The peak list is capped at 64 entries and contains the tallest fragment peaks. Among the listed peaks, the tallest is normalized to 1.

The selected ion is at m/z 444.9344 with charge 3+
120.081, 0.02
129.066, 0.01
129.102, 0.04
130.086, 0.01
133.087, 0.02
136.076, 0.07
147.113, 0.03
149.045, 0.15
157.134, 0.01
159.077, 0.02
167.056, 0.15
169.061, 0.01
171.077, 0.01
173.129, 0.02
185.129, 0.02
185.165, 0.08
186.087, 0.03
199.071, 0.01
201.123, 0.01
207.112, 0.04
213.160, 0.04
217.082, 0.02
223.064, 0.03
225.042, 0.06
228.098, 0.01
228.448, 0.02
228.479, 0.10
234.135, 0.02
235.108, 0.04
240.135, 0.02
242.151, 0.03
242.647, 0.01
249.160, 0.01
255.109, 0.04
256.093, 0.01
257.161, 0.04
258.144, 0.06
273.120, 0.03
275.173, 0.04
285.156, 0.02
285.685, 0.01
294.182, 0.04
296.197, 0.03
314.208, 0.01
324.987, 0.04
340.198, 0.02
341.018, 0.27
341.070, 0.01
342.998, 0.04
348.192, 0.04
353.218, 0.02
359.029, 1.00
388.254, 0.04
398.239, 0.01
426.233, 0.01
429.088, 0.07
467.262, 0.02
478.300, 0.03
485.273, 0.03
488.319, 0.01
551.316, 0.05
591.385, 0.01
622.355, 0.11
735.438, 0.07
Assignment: LVGQSIIAYLQK
Reliability: 0.99
Modifications: none | Chemical formula: C62H105N15O17 | Calculated mass: 1331.7813 Da | Matched intensity: 22% | Species: Homo sapiens
Peak assignments: y1 +K at 147.11, y2 +Q at 275.17, y3 +L at 388.25, y4 +Y at 551.32, y5 +A at 622.36, y6 +I at 735.44, b2 +LV at 213.16, b4 +GQ at 398.24, b5 +S at 485.27, y1-H2O at 129.10, y1-NH3 at 130.09, y2-H2O at 257.16, y2-NH3 at 258.14, b5-H2O at 467.26, a2 at 185.17, imm. Y at 136.08

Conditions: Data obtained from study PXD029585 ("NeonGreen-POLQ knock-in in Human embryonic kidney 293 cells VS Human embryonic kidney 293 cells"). Sample organism: Homo sapiens. Proteolysis: trypsin. For these measurements the instrument was Orbitrap Exploris 480 and fragmentation was done by HCD.